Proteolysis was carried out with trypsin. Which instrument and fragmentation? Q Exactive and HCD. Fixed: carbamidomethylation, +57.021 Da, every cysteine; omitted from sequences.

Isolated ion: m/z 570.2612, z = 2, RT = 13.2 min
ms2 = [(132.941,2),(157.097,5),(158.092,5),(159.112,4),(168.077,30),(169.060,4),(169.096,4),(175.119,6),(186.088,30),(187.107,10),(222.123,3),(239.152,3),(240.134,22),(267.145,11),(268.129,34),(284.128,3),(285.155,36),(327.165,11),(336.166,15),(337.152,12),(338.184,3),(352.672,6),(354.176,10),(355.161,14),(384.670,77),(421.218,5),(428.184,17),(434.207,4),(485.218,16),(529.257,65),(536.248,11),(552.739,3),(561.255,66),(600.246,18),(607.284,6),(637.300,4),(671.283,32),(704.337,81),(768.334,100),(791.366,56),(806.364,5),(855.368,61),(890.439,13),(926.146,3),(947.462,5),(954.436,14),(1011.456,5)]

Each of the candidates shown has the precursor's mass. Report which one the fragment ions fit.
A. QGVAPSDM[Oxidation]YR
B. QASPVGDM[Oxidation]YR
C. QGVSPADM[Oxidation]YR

C, that is, QGVSPADM[Oxidation]YR.

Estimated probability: 0.99
Fragment matches: 157.097: int GV | 158.092: a2 | 159.112: int VS-CO | 168.077: b2-H2O | 169.060: b2-NH3 | 169.096: int PA | 175.119: y1 | 186.088: b2 | 187.107: int VS | 267.145: b3-H2O | 268.129: b3-NH3 | 285.155: b3 | 338.184: y2 | 352.672: y6-CH4SO²⁺ | 354.176: b4-H2O | 355.161: b4-NH3 | 384.670: y6²⁺ | 421.218: y3-CH4SO | 428.184: y7²⁺ | 485.218: y3 | 536.248: y4-CH4SO | 561.255: precursor-H2O²⁺ | 600.246: y4 | 607.284: y5-CH4SO | 637.300: b7-H2O | 671.283: y5 | 704.337: y6-CH4SO | 768.334: y6 | 791.366: y7-CH4SO | 855.368: y7 | 890.439: y8-CH4SO | 947.462: y9-CH4SO | 954.436: y8 | 1011.456: y9